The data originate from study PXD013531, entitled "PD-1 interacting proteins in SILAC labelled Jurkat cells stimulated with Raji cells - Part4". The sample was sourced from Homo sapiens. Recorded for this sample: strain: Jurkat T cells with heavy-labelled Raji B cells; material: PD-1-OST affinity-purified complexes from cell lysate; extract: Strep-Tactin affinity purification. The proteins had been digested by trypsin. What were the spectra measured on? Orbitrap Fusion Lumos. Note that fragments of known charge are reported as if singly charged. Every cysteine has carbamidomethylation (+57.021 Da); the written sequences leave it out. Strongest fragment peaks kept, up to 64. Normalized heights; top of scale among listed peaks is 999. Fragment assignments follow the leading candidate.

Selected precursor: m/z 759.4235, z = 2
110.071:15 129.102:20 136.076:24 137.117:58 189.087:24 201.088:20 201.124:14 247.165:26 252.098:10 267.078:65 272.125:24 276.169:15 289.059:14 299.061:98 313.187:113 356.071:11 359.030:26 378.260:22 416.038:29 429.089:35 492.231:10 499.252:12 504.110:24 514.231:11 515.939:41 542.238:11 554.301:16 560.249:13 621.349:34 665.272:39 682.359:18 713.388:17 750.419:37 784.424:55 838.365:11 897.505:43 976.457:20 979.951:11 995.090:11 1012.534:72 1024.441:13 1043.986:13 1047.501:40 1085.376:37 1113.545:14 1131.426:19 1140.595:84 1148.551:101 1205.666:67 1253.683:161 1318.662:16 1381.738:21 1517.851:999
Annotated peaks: y2 +QR(+10.01) at 313.187, y4 +AD at 499.252, y6 +TL at 713.388, y7 +A at 784.424, y8 +I at 897.505, y9 +D at 1012.534, y10 +Q at 1140.595, y11 +L at 1253.683, y12 +Q at 1381.738, b3 +K(+8.01)QL at 378.260, b5 +QD at 621.349, b11 at 1205.666, y12-H2O 2+ at 682.359, b2-H2O at 247.165, precursor-H2O 2+ at 750.419, precursor at 1517.851
Suggested sequence: K(+8.01)QLQDIATLADQR(+10.01) 0.99
Mods: a heavy SILAC label on K1 and a heavy SILAC label on R13
Chemical formula: C51[13C]12H110N14[15N]6O22
Theoretical neutral mass: 1516.8328 Da
Mass error: -0.2 ppm
Protein: Importin-7 (IPO7, O95373)
Location: 990-1002